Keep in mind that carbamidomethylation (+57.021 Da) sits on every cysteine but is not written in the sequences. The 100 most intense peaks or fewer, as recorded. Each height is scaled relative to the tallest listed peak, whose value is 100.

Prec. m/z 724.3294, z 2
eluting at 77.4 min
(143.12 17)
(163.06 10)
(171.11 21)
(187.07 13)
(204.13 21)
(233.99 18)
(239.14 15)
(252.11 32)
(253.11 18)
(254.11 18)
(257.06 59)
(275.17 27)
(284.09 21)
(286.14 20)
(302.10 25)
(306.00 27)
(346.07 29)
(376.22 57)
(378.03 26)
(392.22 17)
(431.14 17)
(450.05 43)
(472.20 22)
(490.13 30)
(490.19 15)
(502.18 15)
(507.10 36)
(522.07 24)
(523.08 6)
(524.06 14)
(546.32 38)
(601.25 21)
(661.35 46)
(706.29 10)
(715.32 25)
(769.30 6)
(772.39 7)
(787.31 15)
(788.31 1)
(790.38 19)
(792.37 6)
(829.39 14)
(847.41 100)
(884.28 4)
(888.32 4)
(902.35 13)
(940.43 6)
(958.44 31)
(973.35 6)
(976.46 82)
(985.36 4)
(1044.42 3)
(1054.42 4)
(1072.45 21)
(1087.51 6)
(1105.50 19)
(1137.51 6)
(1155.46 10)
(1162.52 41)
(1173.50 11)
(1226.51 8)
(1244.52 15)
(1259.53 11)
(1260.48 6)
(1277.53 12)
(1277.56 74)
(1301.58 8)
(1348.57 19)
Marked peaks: y2 +GK 204.13, y3 +A 275.17, y4 +T 376.22, y6 +GL 546.32, y7 +D 661.35, y8 +E 790.38, y9 +G 847.41, y10 +E 976.46, y11 +E 1105.50, y12 +G 1162.52, y13 +D 1277.56, y14 +A 1348.57, b2 +VA 171.11, b3 +D 286.14, b5 +GE 472.20, b6 +E 601.25, b8 +GE 787.31, b9 +D 902.35, b11 +GL 1072.45, b12 +T 1173.50, b13 +A 1244.52, y8-H2O 772.39, y9-H2O 829.39, y10-H2O 958.44, y13-H2O 1259.53, b8-H2O 769.30, b11-H2O 1054.42, b12-H2O 1155.46, b13-H2O 1226.51, a2 143.12, p-H2O²⁺ 715.32, AD internal 187.07, DGE internal 302.10, DGEE internal 431.14
What it could be: {"VADGEEGEDGLTAGK": "99%"}
Mods: none | Formula: C58H94N16O27 | Error: -2.2 ppm | Intensity explained: 62% | Precursor neutral mass: 1446.644 Da | Specificity: one end was not made by the enzyme

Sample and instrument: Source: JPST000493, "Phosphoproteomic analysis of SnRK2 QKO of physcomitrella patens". Experimental condition: organism: Physcomitrella patens. The protease here was trypsin. MS used: TripleTOF 5600.